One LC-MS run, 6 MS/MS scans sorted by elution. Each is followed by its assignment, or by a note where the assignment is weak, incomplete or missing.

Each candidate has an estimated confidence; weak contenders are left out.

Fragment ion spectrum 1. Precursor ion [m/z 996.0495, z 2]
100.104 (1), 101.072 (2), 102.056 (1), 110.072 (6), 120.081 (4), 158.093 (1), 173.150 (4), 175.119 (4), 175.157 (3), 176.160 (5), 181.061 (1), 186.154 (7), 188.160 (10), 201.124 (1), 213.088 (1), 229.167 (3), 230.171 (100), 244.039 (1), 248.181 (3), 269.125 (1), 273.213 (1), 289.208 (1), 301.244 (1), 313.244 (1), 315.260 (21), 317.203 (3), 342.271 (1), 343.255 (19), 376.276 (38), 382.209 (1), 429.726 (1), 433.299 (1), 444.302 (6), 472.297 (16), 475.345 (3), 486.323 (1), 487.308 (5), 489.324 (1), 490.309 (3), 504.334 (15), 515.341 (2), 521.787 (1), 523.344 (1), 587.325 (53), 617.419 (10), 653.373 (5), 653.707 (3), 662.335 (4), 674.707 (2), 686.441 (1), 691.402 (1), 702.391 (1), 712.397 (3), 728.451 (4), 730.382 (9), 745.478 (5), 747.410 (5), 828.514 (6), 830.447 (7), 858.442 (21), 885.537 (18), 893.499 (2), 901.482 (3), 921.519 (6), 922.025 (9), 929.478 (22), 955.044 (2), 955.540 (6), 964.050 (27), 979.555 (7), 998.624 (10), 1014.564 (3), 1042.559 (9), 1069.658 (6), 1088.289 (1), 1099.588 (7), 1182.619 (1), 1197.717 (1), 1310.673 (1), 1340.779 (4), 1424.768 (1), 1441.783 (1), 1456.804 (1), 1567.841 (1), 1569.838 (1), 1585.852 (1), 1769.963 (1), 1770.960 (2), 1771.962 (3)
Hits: {"(+229.16)-IEDE(+14.02)QALGM(+15.99)QLQK(+229.16)": "fairly confident"}
Mods: a TMT 6/10/11-plex tag on the N-terminus, methylation on E4, oxidation on M9 and a TMT 6/10/11-plex tag on K13; Monoisotopic mass: 1990.0811 Da; Precursor error: +1.7 ppm; Matched intensity: 75%; Cleavages seen: 12 of 12; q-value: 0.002
Ion assignments: imm. Q = 101.072, imm. E = 102.056, cleaved tag = 230.171, a1 = 315.260, b1 = 343.255, y1 = 376.276, a2 = 444.302, b2 = 472.297, y2-H2O = 486.323, y2-NH3 = 487.308, y2 = 504.334, b3 = 587.325, y3 = 617.419, a4 = 702.391, y4-NH3 = 728.451, b4 = 730.382, y4 = 745.478, y5-CH4SO = 828.514, a5 = 830.447, b5 = 858.442, y6-CH4SO = 885.537, a6 = 901.482, b6 = 929.478, precursor-CH4SO++ = 964.050, y7-CH4SO = 998.624, a7 = 1014.564, b7 = 1042.559, y8-CH4SO = 1069.658, b8 = 1099.588, b9-CH4SO = 1182.619, y9-CH4SO = 1197.717, b10-CH4SO = 1310.673, y10-CH4SO = 1340.779

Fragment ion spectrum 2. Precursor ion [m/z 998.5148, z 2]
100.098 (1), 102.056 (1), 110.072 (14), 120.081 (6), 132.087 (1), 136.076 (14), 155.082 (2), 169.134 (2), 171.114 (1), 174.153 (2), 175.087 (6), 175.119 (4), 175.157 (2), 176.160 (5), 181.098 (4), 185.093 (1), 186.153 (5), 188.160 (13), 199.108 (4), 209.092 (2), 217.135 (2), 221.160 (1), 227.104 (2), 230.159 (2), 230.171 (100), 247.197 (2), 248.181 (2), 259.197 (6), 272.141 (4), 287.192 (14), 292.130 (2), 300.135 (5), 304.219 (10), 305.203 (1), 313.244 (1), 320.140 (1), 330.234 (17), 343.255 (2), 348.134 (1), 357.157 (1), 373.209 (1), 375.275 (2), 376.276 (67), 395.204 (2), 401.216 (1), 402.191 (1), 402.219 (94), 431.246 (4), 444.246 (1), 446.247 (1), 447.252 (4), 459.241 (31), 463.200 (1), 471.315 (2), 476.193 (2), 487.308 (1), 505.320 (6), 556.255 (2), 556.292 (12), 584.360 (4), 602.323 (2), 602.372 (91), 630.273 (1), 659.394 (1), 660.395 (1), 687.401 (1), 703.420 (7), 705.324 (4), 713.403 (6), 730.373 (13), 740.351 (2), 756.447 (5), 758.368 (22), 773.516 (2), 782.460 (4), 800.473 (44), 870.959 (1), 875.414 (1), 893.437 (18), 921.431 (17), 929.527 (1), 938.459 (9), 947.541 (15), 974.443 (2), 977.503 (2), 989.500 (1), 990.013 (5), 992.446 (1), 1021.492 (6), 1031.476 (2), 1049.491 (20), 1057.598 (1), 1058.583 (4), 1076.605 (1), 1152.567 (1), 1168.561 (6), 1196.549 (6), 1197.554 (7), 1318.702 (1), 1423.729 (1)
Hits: {"(+229.16)-GDGPW(+15.99)YQFPTPEK(+229.16)": "leaning"}
Ion assignments: imm. E = 102.056, imm. F = 120.081, imm. Y = 136.076, int GP = 155.082, int PT-CO = 171.114, int PT-H2O = 181.098, int PT = 199.108, int PE-H2O = 209.092, int PE = 227.104, cleaved tag = 230.171, a1 = 259.197, int PW(+15.99)-CO = 272.141, b1 = 287.192, int YQ = 292.130, int PW(+15.99) = 300.135, int GPW(+15.99) = 357.157, y1 = 376.276, b2 = 402.219, a3 = 431.246, b3 = 459.241, int PW(+15.99)Y = 463.200, y2-H2O = 487.308, y2 = 505.320, b4 = 556.292, y3-H2O = 584.360, y3 = 602.372, y4 = 703.420, a5 = 730.373, b5-H2O = 740.351, b5 = 758.368, y5-H2O = 782.460, y5 = 800.473, a6 = 893.437, b6 = 921.431, y6-H2O = 929.527, y6 = 947.541, a7 = 1021.492, b7-H2O = 1031.476, b7 = 1049.491, y7-H2O = 1057.598, y7-NH3 = 1058.583, a8 = 1168.561, b8 = 1196.549, b8 isotope = 1197.554

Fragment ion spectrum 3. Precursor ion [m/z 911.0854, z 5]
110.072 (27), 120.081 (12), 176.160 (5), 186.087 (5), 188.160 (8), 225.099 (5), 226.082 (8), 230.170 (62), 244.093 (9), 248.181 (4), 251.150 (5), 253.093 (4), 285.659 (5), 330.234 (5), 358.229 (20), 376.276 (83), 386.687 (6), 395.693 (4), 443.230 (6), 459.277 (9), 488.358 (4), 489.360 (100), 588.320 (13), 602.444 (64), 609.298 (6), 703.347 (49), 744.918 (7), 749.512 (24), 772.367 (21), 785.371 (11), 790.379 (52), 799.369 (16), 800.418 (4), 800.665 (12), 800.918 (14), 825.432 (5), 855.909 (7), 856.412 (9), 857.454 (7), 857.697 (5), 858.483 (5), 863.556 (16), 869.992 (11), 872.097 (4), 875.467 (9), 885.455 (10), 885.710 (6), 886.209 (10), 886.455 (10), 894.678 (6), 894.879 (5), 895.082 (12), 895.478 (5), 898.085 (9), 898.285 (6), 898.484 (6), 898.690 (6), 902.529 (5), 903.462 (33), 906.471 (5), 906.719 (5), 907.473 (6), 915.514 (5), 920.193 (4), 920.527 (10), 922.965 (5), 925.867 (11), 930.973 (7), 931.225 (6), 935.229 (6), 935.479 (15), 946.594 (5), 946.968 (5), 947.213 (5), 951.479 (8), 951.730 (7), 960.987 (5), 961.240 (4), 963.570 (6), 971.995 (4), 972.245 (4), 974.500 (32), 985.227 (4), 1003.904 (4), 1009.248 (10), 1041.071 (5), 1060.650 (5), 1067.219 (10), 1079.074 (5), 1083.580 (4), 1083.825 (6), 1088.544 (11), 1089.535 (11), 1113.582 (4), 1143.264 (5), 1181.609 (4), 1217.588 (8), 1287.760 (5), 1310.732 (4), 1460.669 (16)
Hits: {"(+229.16)-QTEDSLANEQDHLASK(+229.16)EEELK(+229.16)DVQNM(+15.99)NFLLK(+229.16) with an M+2 precursor": "fairly confident", "(+229.16)-QTEDSLANEQDHLASK(+229.16)EEELK(+229.16)DVQN(+0.98)M(+15.99)NFLLK(+229.16) with an M+1 precursor": "doubtful"}
A deamidated peptide is hard to tell from a heavier isotope of the unmodified one.
Mods: a TMT 6/10/11-plex tag on the N-terminus, a TMT 6/10/11-plex tag on K16, a TMT 6/10/11-plex tag on K21, oxidation on M26 and a TMT 6/10/11-plex tag on K31; Monoisotopic mass: 4548.3829 Da; Matched intensity: 65%; Cleavages seen: 18 of 30; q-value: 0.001; Species: Mus musculus
Ion assignments, taking the likeliest candidate: imm. H = 110.072, imm. F = 120.081, int AN = 186.087, int DH-CO = 225.099, int NE-H2O = 226.082, cleaved tag = 230.170, int NE = 244.093, int HL = 251.150, int DH = 253.093, a1 = 330.234, b1 = 358.229, y1 = 376.276, b2 = 459.277, y2 = 489.360, b3 = 588.320, y3 = 602.444, b4 = 703.347, y4 = 749.512, b5-H2O = 772.367, b5 = 790.379, b12++ = 799.369, b13++ = 855.909, b13++ isotope = 856.412, y5 = 863.556, a6 = 875.467, b6-H2O = 885.455, b6-H2O isotope = 886.455, b6 = 903.462, y6-CH4SO = 946.594, b7 = 974.500, b8 = 1088.544, b16++ = 1113.582, b9 = 1217.588, y9-CH4SO = 1287.760, b11 = 1460.669

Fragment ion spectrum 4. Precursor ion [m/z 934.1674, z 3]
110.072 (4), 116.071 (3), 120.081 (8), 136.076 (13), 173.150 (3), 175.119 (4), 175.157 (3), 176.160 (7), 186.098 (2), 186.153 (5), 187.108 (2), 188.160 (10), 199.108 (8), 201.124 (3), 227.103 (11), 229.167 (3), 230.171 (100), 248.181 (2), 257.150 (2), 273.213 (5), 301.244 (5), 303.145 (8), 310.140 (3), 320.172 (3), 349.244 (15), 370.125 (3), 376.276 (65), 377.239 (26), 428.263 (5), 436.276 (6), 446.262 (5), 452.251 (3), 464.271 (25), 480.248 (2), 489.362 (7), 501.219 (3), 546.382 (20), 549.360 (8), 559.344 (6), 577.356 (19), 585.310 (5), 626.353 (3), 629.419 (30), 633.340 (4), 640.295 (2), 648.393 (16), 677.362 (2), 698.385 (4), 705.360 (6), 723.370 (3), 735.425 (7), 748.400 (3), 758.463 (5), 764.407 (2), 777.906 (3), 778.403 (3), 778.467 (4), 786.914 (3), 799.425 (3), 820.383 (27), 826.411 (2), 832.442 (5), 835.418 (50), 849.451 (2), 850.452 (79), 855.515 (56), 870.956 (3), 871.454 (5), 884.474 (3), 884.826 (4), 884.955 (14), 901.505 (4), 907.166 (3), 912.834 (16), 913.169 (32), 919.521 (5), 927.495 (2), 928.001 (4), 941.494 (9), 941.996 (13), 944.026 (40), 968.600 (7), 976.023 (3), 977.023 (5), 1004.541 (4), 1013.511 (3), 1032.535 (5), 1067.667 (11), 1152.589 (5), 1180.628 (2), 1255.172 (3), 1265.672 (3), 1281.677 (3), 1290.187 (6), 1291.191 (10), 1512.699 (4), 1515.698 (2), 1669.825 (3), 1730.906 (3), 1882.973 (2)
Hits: {"(+229.16)-FSIASDYRLE(+14.02)EDVLPEM(+15.99)GIK(+229.16)": "tentative", "(+229.16)-FSIASDYRLEE(+14.02)DVLPEM(+15.99)GIK(+229.16)": "tentative"}
The site of the modification is ambiguous.
Species: Mus musculus
Ion assignments, taking the likeliest candidate: imm. F = 120.081, imm. Y = 136.076, int PE-CO = 199.108, int SI = 201.124, int PE = 227.103, cleaved tag = 230.171, int LE(+14.02) = 257.150, int YR = 320.172, a1 = 349.244, y1 = 376.276, b1 = 377.239, a2 = 436.276, b2-H2O = 446.262, b2 = 464.271, y2 = 489.362, int LE(+14.02)ED = 501.219, y3 = 546.382, a3 = 549.360, b3-H2O = 559.344, b3 = 577.356, b8++ = 585.310, y4-CH4SO = 629.419, b9-NH3++ = 633.340, b4 = 648.393, b5 = 735.425, y5-CH4SO = 758.463, b11++ = 777.906, b11++ isotope = 778.403, b12-H2O++ = 826.411, b6-H2O = 832.442, b12++ = 835.418, b6 = 850.452, y6-CH4SO = 855.515, b13++ = 884.955, y6-H2O = 901.505, precursor-CH4SO+++ = 912.834, precursor-CH4SO+++ isotope = 913.169, y6 = 919.521, b14++ = 941.494, b14++ isotope = 941.996, y14-CH4SO++ = 944.026, y7-CH4SO = 968.600, y14++ = 976.023, b7 = 1013.511, y8-CH4SO = 1067.667, b8-NH3 = 1152.589, b9-NH3 = 1265.672, b12 = 1669.825

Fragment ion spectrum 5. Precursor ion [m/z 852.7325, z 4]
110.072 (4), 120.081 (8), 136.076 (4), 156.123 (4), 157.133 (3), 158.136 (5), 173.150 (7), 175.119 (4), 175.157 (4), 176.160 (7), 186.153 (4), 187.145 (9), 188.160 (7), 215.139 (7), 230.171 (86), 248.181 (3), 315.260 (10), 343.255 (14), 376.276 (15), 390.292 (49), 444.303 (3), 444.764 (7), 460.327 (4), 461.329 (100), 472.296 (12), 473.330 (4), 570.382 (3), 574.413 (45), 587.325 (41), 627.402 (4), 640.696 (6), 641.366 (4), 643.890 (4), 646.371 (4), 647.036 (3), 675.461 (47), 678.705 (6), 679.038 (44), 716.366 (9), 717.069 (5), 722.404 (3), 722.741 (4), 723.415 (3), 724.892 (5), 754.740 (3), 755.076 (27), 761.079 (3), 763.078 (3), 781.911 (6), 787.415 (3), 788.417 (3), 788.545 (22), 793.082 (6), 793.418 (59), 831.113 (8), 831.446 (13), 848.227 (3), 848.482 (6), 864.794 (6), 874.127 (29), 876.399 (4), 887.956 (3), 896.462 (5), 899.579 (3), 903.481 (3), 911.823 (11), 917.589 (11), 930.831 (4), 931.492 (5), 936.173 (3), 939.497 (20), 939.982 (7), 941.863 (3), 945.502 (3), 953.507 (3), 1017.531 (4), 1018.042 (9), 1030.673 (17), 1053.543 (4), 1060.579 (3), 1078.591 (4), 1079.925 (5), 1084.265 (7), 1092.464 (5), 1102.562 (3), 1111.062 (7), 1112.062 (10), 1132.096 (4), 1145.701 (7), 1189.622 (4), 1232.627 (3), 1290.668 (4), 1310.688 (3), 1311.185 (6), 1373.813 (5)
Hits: no reliable match

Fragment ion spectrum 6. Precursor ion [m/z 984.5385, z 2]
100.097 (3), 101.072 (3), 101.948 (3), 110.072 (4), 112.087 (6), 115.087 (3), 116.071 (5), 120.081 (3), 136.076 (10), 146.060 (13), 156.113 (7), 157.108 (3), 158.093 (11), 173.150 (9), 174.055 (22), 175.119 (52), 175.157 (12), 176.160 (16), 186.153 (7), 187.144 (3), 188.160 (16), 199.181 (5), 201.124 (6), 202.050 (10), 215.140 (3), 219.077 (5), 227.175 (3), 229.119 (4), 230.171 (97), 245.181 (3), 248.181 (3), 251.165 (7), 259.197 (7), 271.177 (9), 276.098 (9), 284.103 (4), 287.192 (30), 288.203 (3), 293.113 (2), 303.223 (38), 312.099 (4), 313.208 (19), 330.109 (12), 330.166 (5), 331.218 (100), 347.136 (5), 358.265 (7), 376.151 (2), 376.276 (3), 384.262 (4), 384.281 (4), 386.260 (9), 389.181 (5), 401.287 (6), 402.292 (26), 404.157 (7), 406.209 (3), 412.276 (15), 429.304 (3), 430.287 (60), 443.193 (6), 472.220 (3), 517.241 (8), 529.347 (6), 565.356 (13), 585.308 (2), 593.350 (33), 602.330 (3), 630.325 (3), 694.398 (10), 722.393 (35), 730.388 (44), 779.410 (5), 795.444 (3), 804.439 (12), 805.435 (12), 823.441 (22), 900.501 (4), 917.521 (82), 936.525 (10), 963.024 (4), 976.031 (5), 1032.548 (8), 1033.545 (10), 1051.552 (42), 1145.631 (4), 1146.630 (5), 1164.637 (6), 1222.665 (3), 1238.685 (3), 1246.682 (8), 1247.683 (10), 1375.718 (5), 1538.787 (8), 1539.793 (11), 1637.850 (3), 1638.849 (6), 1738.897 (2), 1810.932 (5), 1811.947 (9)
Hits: {"(+229.16)-TVYETLDIGW(+31.99)QLLR": "fairly confident"}
Mods: a TMT 6/10/11-plex tag on the N-terminus and dioxidation on W10; Monoisotopic mass: 1967.0567 Da; Precursor error: +2.9 ppm; Matched intensity: 75%; Cleavages seen: 12 of 13; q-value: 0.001; Species: Mus musculus
Ion assignments: imm. Q = 101.072, imm. R-NH3 = 112.087, imm. Y = 136.076, y1-H2O = 157.108, y1-NH3 = 158.093, y1 = 175.119, int TL-CO = 187.144, int LL-CO = 199.181, int LD-CO = 201.124, int TL = 215.140, int LL = 227.175, int LD = 229.119, cleaved tag = 230.171, y2-NH3 = 271.177, int GW(+31.99) = 276.098, y2 = 288.203, int YE = 293.113, a1 = 303.223, int TLD = 330.166, b1 = 331.218, int W(+31.99)Q = 347.136, y3-NH3 = 384.262, int IGW(+31.99) = 389.181, y3 = 401.287, a2 = 402.292, int GW(+31.99)Q = 404.157, b2-H2O = 412.276, b2 = 430.287, int IGW(+31.99)Q = 517.241, y4 = 529.347, a3 = 565.356, b3 = 593.350, a4 = 694.398, b4 = 722.393, y5-NH3 = 730.388, a5 = 795.444, y6 = 804.439, b5-H2O = 805.435, b5 = 823.441, y7-NH3 = 900.501, y7 = 917.521, b6 = 936.525, precursor-NH3++ = 976.031, y8 = 1032.548, b7-H2O = 1033.545, b7 = 1051.552, y9 = 1145.631, b8-H2O = 1146.630, b8 = 1164.637, y10 = 1246.682, y10 isotope = 1247.683, y11 = 1375.718, y12 = 1538.787, y12 isotope = 1539.793, y13 = 1637.850, y13 isotope = 1638.849

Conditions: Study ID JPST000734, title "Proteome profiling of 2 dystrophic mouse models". The sample was taken from Mus musculus. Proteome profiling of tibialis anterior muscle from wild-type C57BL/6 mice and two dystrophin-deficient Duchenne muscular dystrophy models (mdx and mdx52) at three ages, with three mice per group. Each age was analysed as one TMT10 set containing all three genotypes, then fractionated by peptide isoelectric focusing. Recorded for this sample: strain: C57BL/6 background; material: tibialis anterior muscle; health: mixed: healthy and Duchenne muscular dystrophy models; multiplexed genotypes: wild type, mdx, mdx52 (3 mice each); fraction: IEF fraction 37. Protease: trypsin. Instrument: Q Exactive (fragmentation by HCD).